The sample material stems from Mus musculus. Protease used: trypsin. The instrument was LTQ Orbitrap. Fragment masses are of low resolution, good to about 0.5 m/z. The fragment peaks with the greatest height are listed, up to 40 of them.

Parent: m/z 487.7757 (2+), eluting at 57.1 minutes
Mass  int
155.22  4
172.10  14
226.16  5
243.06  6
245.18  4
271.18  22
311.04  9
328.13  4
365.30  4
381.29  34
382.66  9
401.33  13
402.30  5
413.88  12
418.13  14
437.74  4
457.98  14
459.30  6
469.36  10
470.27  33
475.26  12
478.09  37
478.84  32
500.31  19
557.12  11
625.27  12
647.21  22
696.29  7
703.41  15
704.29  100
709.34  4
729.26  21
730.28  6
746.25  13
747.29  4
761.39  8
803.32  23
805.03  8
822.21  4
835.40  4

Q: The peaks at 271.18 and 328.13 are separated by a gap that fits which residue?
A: Here the gap is 56.95, a match for glycine (G) with its residue mass of 57.02.

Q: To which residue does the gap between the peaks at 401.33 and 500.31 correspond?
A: The gap is 98.98, which matches valine (V), residue mass 99.07.

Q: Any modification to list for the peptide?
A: Yes, the peptide is modified: a heavy SILAC label on K9.

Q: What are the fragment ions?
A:
y3: 401.33
y4: 500.31
y6: 704.29
y8++: 459.30
b2: 172.10
b3: 271.18
b4: 328.13
b5: 475.26
b4-NH3: 311.04
b7-H2O: 703.41
a3: 243.06
precursor-H2O++: 478.84

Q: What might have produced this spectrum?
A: GNVGFVFTK(+6.02) (almost certain)

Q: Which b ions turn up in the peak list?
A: b2, b3, b4 and b5.

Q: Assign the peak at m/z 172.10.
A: The peak at m/z 172.10 is b2: the first 2 residues (GN), charge 1+.